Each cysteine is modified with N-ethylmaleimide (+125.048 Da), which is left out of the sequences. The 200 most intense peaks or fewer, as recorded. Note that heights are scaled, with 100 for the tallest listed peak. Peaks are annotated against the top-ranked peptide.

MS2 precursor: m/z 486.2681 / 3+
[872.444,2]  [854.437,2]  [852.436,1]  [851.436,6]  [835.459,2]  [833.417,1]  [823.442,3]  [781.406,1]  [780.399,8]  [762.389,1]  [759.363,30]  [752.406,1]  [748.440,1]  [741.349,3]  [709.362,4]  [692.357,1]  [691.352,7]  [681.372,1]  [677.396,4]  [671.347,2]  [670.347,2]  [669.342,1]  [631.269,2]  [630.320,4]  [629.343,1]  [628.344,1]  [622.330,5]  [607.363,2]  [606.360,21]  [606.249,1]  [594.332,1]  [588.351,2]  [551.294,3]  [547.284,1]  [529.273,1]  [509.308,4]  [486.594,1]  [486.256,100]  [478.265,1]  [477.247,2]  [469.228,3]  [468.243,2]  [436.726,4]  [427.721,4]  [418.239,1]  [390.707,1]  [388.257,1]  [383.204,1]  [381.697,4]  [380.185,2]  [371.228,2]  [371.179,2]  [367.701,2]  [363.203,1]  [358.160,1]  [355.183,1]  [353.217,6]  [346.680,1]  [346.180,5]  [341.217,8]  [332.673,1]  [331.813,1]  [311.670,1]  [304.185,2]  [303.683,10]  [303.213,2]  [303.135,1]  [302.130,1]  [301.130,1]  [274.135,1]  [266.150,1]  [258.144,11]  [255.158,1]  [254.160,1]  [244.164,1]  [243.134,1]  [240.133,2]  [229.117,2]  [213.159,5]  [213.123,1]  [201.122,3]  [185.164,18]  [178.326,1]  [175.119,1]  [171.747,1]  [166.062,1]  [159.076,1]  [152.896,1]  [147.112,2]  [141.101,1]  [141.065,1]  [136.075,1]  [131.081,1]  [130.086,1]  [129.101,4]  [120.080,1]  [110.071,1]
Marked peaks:
* 129.101 = y1-H2O
* 130.086 = y1-NH3
* 131.081 = int. AS-CO
* 141.065 = int. AS-H2O
* 147.112 = y1
* 159.076 = int. AS
* 240.133 = int. PAA
* 244.164 = y2
* 254.160 = b2
* 255.158 = y5^2+
* 266.150 = int. APP
* 303.683 = y6^2+
* 304.185 = y6^2+ isotope
* 311.670 = b6^2+
* 341.217 = y3
* 346.180 = b7-H2O^2+
* 346.680 = b7-H2O^2+ isotope
* 355.183 = b7^2+
* 363.203 = int. PPAP
* 381.697 = b8-H2O^2+
* 383.204 = b3
* 390.707 = b8^2+
* 418.239 = y9^2+
* 509.308 = y5
* 551.294 = b5
* 594.332 = a6
* 606.360 = y6
* 607.363 = y6 isotope
* 622.330 = b6
* 677.396 = y7
* 681.372 = a7
* 691.352 = b7-H2O
* 692.357 = b7-H2O isotope
* 709.362 = b7
* 748.440 = y8
* 752.406 = a8
* 762.389 = b8-H2O
* 780.399 = b8
* 781.406 = b8 isotope
* 823.442 = a9
* 833.417 = b9-H2O
* 835.459 = y9
* 851.436 = b9
* 852.436 = b9 isotope
Match: RPEPAASAAPPAPPK
Est. probability: 99%
Modifications: none | Theoretical neutral mass: 1455.7834 Da | Precursor error: -0.6 ppm | Intensity explained: 34% | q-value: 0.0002 | Organism: Rhodotorula toruloides | Precursor neutral mass: 1455.782 Da | Stretches of unproven order: R1-P2, P4-A5, P11-A12

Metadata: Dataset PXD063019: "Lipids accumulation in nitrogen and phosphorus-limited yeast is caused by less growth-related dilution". The study covers Yarrowia lipolytica and Rhodotorula toruloides. Recorded for this sample: strain: IFO0880; material: cells; method: label-free data-dependent acquisition, Orbitrap Fusion Lumos. Proteolytic enzyme: trypsin. The fragmentation method was HCD.